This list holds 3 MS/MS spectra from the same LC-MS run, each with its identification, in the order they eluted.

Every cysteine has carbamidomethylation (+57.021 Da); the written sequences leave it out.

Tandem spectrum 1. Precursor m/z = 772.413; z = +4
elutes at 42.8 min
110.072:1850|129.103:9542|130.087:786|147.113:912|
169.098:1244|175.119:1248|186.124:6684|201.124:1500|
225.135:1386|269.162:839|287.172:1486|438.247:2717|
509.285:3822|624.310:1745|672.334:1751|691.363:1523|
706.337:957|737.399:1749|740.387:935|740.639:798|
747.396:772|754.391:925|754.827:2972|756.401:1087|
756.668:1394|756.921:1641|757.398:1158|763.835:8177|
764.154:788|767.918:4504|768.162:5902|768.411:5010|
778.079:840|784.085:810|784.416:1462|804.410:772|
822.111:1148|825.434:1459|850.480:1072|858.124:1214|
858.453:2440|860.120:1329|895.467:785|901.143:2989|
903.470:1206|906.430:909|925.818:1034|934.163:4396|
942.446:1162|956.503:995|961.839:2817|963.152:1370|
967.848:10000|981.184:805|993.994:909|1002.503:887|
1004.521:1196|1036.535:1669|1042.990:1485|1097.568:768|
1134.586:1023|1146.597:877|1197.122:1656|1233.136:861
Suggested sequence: GKTVEVGRAYFETERKHFTILDAPGHK
How sure: 0.90
Could also be: none
Protein's organism: Homo sapiens
Peak assignments:
147.11 → y1
438.25 → y4
509.29 → y5
624.31 → y6
737.40 → y7
850.48 → y8
858.12 → y22^3
901.14 → y23^3
934.16 → y24^3
967.85 → y25^3
186.12 → b2
287.17 → b3
784.09 → b20^3
860.12 → b22^3
129.10 → y1-H2O
130.09 → y1-NH3
1004.52 → y17-H2O^2
169.10 → b2-NH3
269.16 → b3-H2O
767.92 → precursor-H2O^4
768.16 → precursor-NH3^4
201.12 → internal-TV
110.07 → imm(H)
768.41 → precursor-NH3^4 13C
784.42 → b20^3 13C
858.45 → y22^3 13C

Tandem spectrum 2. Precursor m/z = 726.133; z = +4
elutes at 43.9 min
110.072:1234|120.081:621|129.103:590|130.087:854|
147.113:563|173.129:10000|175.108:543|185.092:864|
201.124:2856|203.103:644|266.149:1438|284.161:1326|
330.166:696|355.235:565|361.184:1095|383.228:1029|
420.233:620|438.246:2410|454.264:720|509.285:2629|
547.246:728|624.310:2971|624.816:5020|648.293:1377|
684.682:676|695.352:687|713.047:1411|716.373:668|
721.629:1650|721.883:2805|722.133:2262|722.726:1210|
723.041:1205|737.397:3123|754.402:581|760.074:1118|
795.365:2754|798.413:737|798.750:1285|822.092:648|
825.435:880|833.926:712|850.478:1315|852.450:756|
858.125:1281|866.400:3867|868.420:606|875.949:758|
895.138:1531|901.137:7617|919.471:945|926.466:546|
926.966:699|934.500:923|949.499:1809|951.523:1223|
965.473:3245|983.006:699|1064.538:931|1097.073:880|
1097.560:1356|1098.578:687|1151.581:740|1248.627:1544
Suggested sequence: TVEVGRAYFETERKHFTILDAPGHK
How sure: 0.90
Could also be: none
Protein's organism: Homo sapiens
Peak assignments:
147.11 → y1
438.25 → y4
509.29 → y5
624.31 → y6
737.40 → y7
850.48 → y8
284.16 → y8^3
951.52 → y9
1098.58 → y10
858.13 → y22^3
901.14 → y23^3
201.12 → b2
330.17 → b3
833.93 → b14^2
684.68 → b17^3
760.07 → b19^3
798.41 → b20^3
822.09 → b21^3
129.10 → y1-H2O
130.09 → y1-NH3
420.23 → y4-H2O
934.50 → y9-NH3
173.13 → a2
721.63 → precursor-H2O^4
721.88 → precursor-NH3^4
110.07 → imm(H)
120.08 → imm(F)
722.13 → precursor-NH3^4 13C
798.75 → b20^3 13C

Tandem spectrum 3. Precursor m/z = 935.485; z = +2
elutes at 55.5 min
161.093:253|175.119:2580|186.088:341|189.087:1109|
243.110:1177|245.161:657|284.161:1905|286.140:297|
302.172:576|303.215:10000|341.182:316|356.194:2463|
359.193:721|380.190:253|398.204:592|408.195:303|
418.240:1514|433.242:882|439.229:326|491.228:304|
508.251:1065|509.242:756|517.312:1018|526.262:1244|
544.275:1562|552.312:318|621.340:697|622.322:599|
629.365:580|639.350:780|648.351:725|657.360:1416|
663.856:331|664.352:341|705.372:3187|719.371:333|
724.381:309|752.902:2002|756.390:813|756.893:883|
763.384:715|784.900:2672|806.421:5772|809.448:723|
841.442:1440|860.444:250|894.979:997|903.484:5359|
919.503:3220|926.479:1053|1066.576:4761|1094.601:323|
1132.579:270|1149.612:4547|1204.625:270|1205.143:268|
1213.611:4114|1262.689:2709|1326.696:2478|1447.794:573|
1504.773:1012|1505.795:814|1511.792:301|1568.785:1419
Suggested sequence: STIGGQIM[Oxidation]FLTGMVDKR
How sure: 0.98
Could also be: none
Protein's organism: Homo sapiens
Peak assignments:
175.12 → y1
303.22 → y2
418.24 → y3
517.31 → y4
648.35 → y5
705.37 → y6
806.42 → y7
919.50 → y8
1066.58 → y9
1213.61 → y10
1326.70 → y11
663.86 → y11^2
756.39 → y13^2
1568.79 → y14
784.90 → y14^2
841.44 → y15^2
189.09 → b2
302.17 → b3
359.19 → b4
544.28 → b6
657.36 → b7
1149.61 → y10-CH4SO
1262.69 → y11-CH4SO
719.37 → y12-NH3^2
752.90 → y14-CH4SO^2
809.45 → y15-CH4SO^2
284.16 → b3-H2O
341.18 → b4-H2O
398.20 → b5-H2O
526.26 → b6-H2O
639.35 → b7-H2O
161.09 → a2
629.37 → a7
903.48 → precursor-CH4SO^2
926.48 → precursor-H2O^2
186.09 → internal-GQ
243.11 → internal-GGQ
356.19 → internal-IGGQ
408.20 → internal-IM[Oxidation]F
509.24 → internal-M[Oxidation]FLT
664.35 → y11^2 13C
756.89 → y13^2 13C

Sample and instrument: The biological source of the sample is Homo sapiens. The peptides come from proteins digested with trypsin. How were the ions fragmented? By HCD.